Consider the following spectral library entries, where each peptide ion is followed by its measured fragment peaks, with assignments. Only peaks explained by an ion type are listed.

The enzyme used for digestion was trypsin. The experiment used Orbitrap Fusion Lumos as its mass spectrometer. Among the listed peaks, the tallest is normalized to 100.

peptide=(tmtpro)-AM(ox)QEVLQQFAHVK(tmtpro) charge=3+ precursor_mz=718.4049
mz:110.071 int:30 imm(H)
mz:242.149 int:8 LQ internal
mz:305.212 int:14 tag ion
mz:344.227 int:24 y3++
mz:376.251 int:12 b1
mz:451.319 int:100 y1
mz:453.279 int:7 y5++
mz:523.287 int:14 b2
mz:550.387 int:61 y2
mz:572.829 int:6 y7-NH3++
mz:587.348 int:7 b3-CH4SO
mz:651.338 int:12 b3
mz:687.449 int:46 y3
mz:697.070 int:18 precursor-CH4SO+++
mz:716.387 int:15 b4-CH4SO
mz:758.484 int:26 y4
mz:780.386 int:32 b4
mz:815.458 int:25 b5-CH4SO
mz:879.455 int:34 b5
mz:905.552 int:21 y5
mz:928.543 int:13 b6-CH4SO
mz:992.533 int:16 b6
mz:1120.604 int:9 b7
mz:1144.643 int:7 y7-NH3
mz:1466.766 int:6 b10
P(correct): 0.99

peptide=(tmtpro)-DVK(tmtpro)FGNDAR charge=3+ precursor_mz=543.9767
mz:229.129 int:7 y2-NH3
mz:246.156 int:100 y2
mz:305.215 int:7 tag ion
mz:420.241 int:16 b1
mz:476.310 int:13 b3++
mz:519.309 int:4 b2
mz:532.246 int:5 y5
mz:549.843 int:4 b4++
mz:578.355 int:3 b5++
mz:605.846 int:13 y8++
mz:635.377 int:5 b6++
mz:679.315 int:5 y6
mz:692.890 int:33 b7++
P(correct): 0.99

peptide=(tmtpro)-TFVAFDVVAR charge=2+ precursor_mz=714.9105
mz:175.118 int:32 y1
mz:229.129 int:9 y2-NH3
mz:246.154 int:4 y2
mz:305.214 int:14 tag ion
mz:328.197 int:5 y3-NH3
mz:334.138 int:6 AFD internal
mz:345.223 int:7 y3
mz:406.262 int:17 b1
mz:433.207 int:6 VAFD internal
mz:444.291 int:100 y4
mz:525.332 int:3 a2
mz:542.295 int:3 y5-NH3
mz:553.328 int:17 b2
mz:559.318 int:5 y5
mz:624.402 int:4 a3
mz:652.397 int:32 b3
mz:705.902 int:7 precursor-H2O++
mz:706.388 int:5 y6
mz:723.433 int:27 b4
mz:777.423 int:19 y7
mz:870.498 int:5 b5
mz:876.491 int:11 y8
mz:985.527 int:52 b6
mz:1023.555 int:22 y9
mz:1056.605 int:4 a7
mz:1084.599 int:16 b7
mz:1183.668 int:8 b8
P(correct): 0.99

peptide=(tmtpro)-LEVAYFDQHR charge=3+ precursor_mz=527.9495
mz:110.071 int:16 imm(H)
mz:136.075 int:45 imm(Y)
mz:175.118 int:35 y1
mz:295.150 int:3 y2-NH3
mz:305.213 int:10 tag ion
mz:312.178 int:6 y2
mz:390.302 int:11 a1
mz:418.298 int:68 b1
mz:423.209 int:5 y3-NH3
mz:433.200 int:4 y6++
mz:440.235 int:39 y3
mz:519.343 int:9 a2
mz:547.340 int:100 b2
mz:555.262 int:33 y4
mz:618.414 int:10 a3
mz:646.408 int:54 b3
mz:685.302 int:4 y5-NH3
mz:689.450 int:6 a4
mz:702.330 int:42 y5
mz:717.445 int:46 b4
mz:865.392 int:35 y6
mz:936.428 int:19 y7
mz:1035.501 int:4 y8
P(correct): 0.99

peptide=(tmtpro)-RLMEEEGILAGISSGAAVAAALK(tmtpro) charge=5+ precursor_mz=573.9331
mz:143.118 int:5 GI-CO internal
mz:171.112 int:2 GI internal
mz:200.103 int:2 GAA internal
mz:216.098 int:2 SGA internal
mz:242.149 int:4 LAG internal
mz:282.705 int:3 y2++
mz:287.134 int:4 SGAA internal
mz:303.130 int:2 SSGA internal
mz:305.215 int:4 tag ion
mz:313.186 int:2 AAVA internal
mz:327.202 int:2 AAAL internal
mz:451.319 int:94 y1
mz:482.266 int:2 b5++
mz:546.786 int:7 b6++
mz:564.403 int:43 y2
mz:631.839 int:93 b8++
mz:635.440 int:22 y3
mz:688.381 int:65 b9++
mz:706.476 int:17 y4
mz:723.900 int:38 b10++
mz:752.410 int:100 b11++
mz:777.515 int:18 y5
mz:808.953 int:17 b12++
mz:843.466 int:6 b13-H2O++
mz:852.465 int:6 b13++
mz:876.584 int:3 y6
mz:915.491 int:2 b15-H2O++
mz:924.494 int:2 b15++
mz:924.999 int:3 b15++ isotope
mz:960.013 int:2 b16++
mz:960.515 int:3 b16++ isotope
mz:995.537 int:3 b17++
mz:996.035 int:6 b17++ isotope
mz:1149.588 int:8 b7
mz:1234.678 int:3 a8
mz:1262.672 int:6 b8
P(correct): 0.99

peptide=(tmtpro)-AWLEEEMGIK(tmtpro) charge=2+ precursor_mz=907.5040
mz:305.214 int:38 tag ion
mz:348.256 int:24 a1
mz:376.251 int:90 b1
mz:451.319 int:100 y1
mz:534.335 int:15 a2
mz:562.330 int:62 b2
mz:564.403 int:25 y2
mz:621.424 int:54 y3
mz:647.416 int:11 a3
mz:675.413 int:36 b3
mz:752.467 int:26 y4
mz:776.456 int:6 a4
mz:804.456 int:25 b4
mz:881.511 int:10 y5
mz:905.503 int:11 a5
mz:933.499 int:27 b5
mz:1010.550 int:23 y6
mz:1034.547 int:8 a6
mz:1035.548 int:10 a6 isotope
mz:1062.538 int:27 b6
mz:1063.546 int:36 b6 isotope
mz:1139.593 int:17 y7
mz:1140.594 int:20 y7 isotope
mz:1193.581 int:17 b7
mz:1250.599 int:16 b8
mz:1363.696 int:13 b9
P(correct): 0.99